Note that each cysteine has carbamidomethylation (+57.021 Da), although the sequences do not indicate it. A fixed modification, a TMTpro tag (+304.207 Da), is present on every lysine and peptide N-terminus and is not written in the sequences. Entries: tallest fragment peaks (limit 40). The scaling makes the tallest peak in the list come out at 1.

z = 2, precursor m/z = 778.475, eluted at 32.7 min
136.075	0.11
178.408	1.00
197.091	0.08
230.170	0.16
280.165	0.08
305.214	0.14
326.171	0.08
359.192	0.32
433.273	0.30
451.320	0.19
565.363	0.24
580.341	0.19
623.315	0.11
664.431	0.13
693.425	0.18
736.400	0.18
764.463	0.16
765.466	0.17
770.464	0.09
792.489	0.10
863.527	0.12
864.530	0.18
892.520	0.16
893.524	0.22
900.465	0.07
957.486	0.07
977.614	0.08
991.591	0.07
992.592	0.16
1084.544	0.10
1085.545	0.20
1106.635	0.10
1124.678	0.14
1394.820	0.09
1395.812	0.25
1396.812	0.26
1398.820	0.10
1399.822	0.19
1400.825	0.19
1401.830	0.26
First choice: QFLAQVNK
Confidence: near certain, 99%
PTMs: only the fixed ones; Chemical formula: C59[13C]14H120N14[15N]4O18; Theoretical neutral mass: 1554.9379 Da; Backbone bonds with an ion: 7 of 7; Protein: 2'-5'-oligoadenylate synthase 3 (OAS3, Q9Y6K5); Position in protein: 768-775; Observed mass: 1554.935 Da
Explained peaks:
136.075	0.11 [unknown]
178.408	1.00 [unknown]
197.091	0.08 [unknown]
230.170	0.16 [unknown]
280.165	0.08 [unknown]
305.214	0.14 [intact tag]
326.171	0.08 [unknown]
359.192	0.32 [unknown]
433.273	0.30 [b1]
451.320	0.19 [y1]
565.363	0.24 [y2]
580.341	0.19 [b2]
623.315	0.11 [unknown]
664.431	0.13 [y3]
693.425	0.18 [b3]
736.400	0.18 [unknown]
764.463	0.16 [b4]
765.466	0.17 [unknown]
770.464	0.09 [unknown]
792.489	0.10 [y4]
863.527	0.12 [y5]
864.530	0.18 [a5]
892.520	0.16 [b5]
893.524	0.22 [unknown]
900.465	0.07 [unknown]
957.486	0.07 [unknown]
977.614	0.08 [unknown]
991.591	0.07 [b6]
992.592	0.16 [unknown]
1084.544	0.10 [unknown]
1085.545	0.20 [unknown]
1106.635	0.10 [unknown]
1124.678	0.14 [unknown]
1394.820	0.09 [unknown]
1395.812	0.25 [unknown]
1396.812	0.26 [unknown]
1398.820	0.10 [unknown]
1399.822	0.19 [unknown]
1400.825	0.19 [unknown]
1401.830	0.26 [unknown]

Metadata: The specimen is from Homo sapiens. Proteins were proteolysed with trypsin. Fragmentation was carried out by HCD, with Orbitrap Fusion Lumos as the instrument.